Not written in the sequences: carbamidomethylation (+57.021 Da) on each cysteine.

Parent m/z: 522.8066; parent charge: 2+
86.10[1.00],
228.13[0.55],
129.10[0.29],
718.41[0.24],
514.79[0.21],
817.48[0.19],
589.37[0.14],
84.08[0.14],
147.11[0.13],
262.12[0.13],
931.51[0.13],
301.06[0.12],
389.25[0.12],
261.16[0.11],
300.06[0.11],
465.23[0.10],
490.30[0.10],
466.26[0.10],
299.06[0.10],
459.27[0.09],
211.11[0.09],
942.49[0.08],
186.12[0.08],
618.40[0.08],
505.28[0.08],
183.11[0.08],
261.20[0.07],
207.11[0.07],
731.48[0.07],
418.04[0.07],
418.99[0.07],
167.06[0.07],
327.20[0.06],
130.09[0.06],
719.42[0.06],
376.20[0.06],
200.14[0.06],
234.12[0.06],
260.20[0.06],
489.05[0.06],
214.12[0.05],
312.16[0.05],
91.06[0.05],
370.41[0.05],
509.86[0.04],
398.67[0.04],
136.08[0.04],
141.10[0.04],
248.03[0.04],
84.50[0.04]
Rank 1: INVESIKNK (99%)
PTMs: none | Monoisotopic mass: 1043.5975 Da | Mass error: +1.1 ppm | Bond coverage: 7 of 8 | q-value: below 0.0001 | From protein: Beta-ketoacyl synthase (BATR1942_00930, A0ABM9SYB9) | Organism: Bacillus atrophaeus | Precursor neutral mass: 1043.599 Da | Residues the ladder does not order: S5-I6
Annotation:
m/z 84.08: imm. K-NH3
m/z 86.10: imm. L/I
m/z 129.10: y1-H2O
m/z 130.09: y1-NH3
m/z 147.11: y1
m/z 186.12: int(NV-CO)
m/z 200.14: a2
m/z 211.11: b2-NH3
m/z 214.12: int(NV)
m/z 228.13: b2
m/z 261.16: y2
m/z 327.20: b3
m/z 389.25: y3
m/z 466.26: y8++
m/z 589.37: y5
m/z 718.41: y6
m/z 817.48: y7
m/z 931.51: y8

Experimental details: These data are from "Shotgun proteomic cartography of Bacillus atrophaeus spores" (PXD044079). The sample was prepared from Bacillus atrophaeus ATCC 9372. The sample: strain: ATCC 9372; material: spores; extract: SDS-PAGE single band, trypsin digest. Proteolytic enzyme: trypsin. Measured on Q Exactive HF.